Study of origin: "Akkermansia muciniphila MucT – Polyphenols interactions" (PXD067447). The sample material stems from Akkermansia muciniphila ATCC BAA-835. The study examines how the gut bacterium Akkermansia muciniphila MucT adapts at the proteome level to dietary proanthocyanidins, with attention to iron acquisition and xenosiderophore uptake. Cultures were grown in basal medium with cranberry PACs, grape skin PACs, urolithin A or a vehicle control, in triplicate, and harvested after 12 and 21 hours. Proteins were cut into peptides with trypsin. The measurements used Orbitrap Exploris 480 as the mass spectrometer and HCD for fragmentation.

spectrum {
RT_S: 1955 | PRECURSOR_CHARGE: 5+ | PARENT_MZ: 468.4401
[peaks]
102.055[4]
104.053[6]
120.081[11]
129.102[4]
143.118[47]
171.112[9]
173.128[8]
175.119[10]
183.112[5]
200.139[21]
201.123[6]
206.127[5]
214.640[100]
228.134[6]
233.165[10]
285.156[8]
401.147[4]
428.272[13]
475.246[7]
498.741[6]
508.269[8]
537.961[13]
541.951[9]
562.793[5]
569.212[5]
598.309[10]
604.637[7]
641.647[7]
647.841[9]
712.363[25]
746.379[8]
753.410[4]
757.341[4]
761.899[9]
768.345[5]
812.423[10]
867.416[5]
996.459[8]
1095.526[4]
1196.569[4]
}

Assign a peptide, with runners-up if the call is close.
{"GINLEGMTVEVAKHMNADPRR": "almost certain, 99%"}

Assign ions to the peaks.
102.055 [imm E], 104.053 [imm M], 143.118 [a2], 171.112 [b2], 173.128 [int(TV-CO)], 175.119 [y1], 183.112 [int(TV-H2O)], 200.139 [int(AK)], 201.123 [int(TV)], 206.127 [y3-NH3++], 214.640 [y3++], 228.134 [int(IN)], 285.156 [b3], 428.272 [y3], 475.246 [y12+++], 498.741 [y8++], 508.269 [y13+++], 541.951 [y14+++], 562.793 [y9++], 598.309 [y10++], 604.637 [y16+++], 647.841 [y11++], 712.363 [y12++], 761.899 [y13++], 812.423 [y14++]